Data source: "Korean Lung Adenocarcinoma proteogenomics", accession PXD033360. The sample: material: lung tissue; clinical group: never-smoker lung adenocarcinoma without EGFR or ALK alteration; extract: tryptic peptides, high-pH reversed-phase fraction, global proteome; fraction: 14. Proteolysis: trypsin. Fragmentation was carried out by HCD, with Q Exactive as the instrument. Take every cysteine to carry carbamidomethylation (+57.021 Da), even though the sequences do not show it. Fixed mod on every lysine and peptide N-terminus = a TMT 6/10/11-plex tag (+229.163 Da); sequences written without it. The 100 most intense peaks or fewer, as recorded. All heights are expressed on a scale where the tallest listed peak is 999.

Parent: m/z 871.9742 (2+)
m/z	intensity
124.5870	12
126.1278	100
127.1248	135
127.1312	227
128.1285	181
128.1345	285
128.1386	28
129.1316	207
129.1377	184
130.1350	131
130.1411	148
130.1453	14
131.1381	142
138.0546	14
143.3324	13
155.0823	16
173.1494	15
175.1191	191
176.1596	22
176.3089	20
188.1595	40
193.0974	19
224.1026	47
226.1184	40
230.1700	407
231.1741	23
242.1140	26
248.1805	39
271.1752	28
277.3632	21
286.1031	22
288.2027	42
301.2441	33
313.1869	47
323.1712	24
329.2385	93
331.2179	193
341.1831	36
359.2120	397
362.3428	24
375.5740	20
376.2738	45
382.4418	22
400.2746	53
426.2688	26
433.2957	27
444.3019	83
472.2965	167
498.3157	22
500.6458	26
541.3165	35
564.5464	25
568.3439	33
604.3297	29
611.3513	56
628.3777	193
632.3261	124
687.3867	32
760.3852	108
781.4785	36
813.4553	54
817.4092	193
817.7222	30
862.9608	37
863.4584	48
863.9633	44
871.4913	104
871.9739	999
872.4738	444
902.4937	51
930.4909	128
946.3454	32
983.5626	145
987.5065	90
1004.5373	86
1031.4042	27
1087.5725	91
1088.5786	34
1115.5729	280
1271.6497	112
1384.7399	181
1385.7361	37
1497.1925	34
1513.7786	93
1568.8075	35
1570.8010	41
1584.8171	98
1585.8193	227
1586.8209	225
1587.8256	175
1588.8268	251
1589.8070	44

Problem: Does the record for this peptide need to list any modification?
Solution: No.

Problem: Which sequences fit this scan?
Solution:
  ELCQGLGQPGSVLR (secure, 99%)

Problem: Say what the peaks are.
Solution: y1 (175.1191), y2 (288.2027), y6 (628.3777), y8 (813.4553), y10 (983.5626), y12 (1271.6497), y13 (1384.7399), b1 (359.2120), b2 (472.2965), b3 (632.3261), b4 (760.3852), b5 (817.4092), b6 (930.4909), b7 (987.5065), b8 (1115.5729), y2-NH3 (271.1752), y6-NH3 (611.3513), a1 (331.2179), a2 (444.3019), a3 (604.3297), a6 (902.4937), a8 (1087.5725), precursor-H2O++ (862.9608), precursor-NH3++ (863.4584), precursor++ (871.9739), internal-PG (155.0823), internal-PGS-H2O (224.1026), internal-QP (226.1184), internal-PGS (242.1140), internal-PGSV (341.1831), whole tag (230.1700), tag reporter (126.1278), tag reporter (127.1248), tag reporter (127.1312), tag reporter (128.1285), tag reporter (128.1345), tag reporter (128.1386), tag reporter (129.1316), tag reporter (129.1377), tag reporter (130.1350), tag reporter (130.1411), tag reporter (130.1453), tag reporter (131.1381), whole tag iso1 (231.1741), precursor-NH3++ iso1 (863.9633), precursor++ iso1 (872.4738), a8 iso1 (1088.5786), y13 iso1 (1385.7361)

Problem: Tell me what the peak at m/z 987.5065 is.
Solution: That peak, m/z 987.5065, is b7: the first 7 residues (ELCQGLG), charge 1+.

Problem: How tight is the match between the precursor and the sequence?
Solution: m/z (calc) = 871.9747; error = -0.5 ppm.